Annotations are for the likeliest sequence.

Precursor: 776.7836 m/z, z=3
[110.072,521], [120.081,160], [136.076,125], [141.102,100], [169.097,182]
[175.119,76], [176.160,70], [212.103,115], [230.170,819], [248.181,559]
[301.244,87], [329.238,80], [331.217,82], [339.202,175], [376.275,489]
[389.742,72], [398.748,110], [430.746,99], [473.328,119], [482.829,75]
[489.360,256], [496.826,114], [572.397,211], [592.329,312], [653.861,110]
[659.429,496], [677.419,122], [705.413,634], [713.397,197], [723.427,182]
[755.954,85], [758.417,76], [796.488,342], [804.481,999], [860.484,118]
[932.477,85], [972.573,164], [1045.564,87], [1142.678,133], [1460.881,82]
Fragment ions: y1 +K[TMT6plex] at 376.275; y2 +L at 489.360; y4 +SM[Oxidation] at 723.427; y5 +H at 860.484; y5++ at 430.746; b1 +[TMT6plex]-T at 331.217; b3 +FN at 592.329; b4 +L at 705.413; b5 +V at 804.481; b7 +PA at 972.573; b9 +IG at 1142.678; y3-CH4SO at 572.397; y4-CH4SO at 659.429; y5-CH4SO at 796.488; y5-CH4SO++ at 398.748; y12-CH4SO at 1460.881; a4 at 677.419; int PA-CO at 141.102; int PA at 169.097; int PAIG at 339.202; imm H at 110.072; imm F at 120.081; whole tag at 230.170
Ranked matches:
  [TMT6plex]-TFNLVPAIGLNVHSM[Oxidation]LK[TMT6plex], probability 99%
Molecular formula: C101[13C]8H180N24[15N]2O27S
Monoisotopic mass: 2327.3441 Da
Share of listed intensity explained: 76%
Bond coverage: 10 of 16
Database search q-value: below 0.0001
Source protein: Large ribosomal subunit protein uL4m (MRPL4, F6WYA2)
Protein's organism: Equus caballus
Observed mass: 2327.329 Da

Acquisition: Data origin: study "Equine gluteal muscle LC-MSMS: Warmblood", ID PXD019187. Sample organism: Equus caballus. The sample: strain: Warmblood; material: gluteus medius muscle; mixed groups: myofibrillar myopathy and control horses in one TMT10 set; extract: RIPA buffer protein extract, tryptic peptides. Cleavage enzyme: trypsin. What were the spectra measured on? Q Exactive HF.